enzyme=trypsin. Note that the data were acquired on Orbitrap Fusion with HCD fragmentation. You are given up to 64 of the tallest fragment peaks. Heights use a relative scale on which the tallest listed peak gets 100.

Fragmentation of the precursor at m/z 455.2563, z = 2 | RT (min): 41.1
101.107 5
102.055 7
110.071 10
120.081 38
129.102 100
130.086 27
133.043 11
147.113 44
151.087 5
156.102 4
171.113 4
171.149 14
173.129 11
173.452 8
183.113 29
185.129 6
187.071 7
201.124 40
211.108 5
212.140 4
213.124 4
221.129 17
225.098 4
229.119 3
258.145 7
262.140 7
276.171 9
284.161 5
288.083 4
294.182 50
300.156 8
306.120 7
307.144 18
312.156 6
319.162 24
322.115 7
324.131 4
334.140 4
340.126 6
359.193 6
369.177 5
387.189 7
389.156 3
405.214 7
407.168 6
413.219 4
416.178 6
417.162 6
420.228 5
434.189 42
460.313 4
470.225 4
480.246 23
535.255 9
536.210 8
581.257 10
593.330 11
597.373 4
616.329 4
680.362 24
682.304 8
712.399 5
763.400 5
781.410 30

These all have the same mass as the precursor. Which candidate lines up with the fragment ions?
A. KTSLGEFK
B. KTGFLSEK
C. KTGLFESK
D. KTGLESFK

Answer: A
Per candidate, the matched b and y ions number 8 for A, 4 for B, 4 for C and 6 for D.

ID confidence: 0.99
What each peak is:
a(1)	101.107
imm. E	102.055
imm. F	120.081
y(1)-H2O	129.102
y(1)-NH3	130.086
y(1)	147.113
b(2)-H2O	212.140
b(2)-NH3	213.124
internal SLG	258.145
y(2)-H2O	276.171
y(2)	294.182
b(3)-NH3	300.156
internal GEF	334.140
internal TSLG	359.193
internal SLGE	387.189
y(3)-H2O	405.214
y(4)	480.246
y(5)	593.330
b(6)	616.329
y(6)	680.362
b(7)	763.400
y(7)	781.410